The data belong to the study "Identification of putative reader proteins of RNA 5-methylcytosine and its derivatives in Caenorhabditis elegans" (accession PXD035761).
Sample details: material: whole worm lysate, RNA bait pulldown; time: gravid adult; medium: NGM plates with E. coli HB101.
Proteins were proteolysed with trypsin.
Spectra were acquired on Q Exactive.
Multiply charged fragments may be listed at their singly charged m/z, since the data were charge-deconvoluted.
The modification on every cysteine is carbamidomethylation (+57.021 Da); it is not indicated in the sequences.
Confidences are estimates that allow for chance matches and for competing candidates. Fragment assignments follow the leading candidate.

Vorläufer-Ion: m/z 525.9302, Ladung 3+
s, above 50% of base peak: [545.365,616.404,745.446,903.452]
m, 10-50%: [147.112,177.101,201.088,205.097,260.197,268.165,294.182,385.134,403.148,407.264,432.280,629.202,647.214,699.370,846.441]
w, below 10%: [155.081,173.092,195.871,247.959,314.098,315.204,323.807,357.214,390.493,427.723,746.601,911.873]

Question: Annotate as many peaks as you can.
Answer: 147.112 y1 | 260.197 y2 | 432.280 y4 | 545.365 y5 | 616.404 y6 | 745.446 y7 | 403.148 b4 | 647.214 b6 | 385.134 b4-H2O | 629.202 b6-H2O | 155.081 int TA-H2O | 173.092 int TA | 201.088 int AE | 357.214 int AITA

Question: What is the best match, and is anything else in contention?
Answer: EDASEDLAEAITAIK
Match confidence: confident, 99%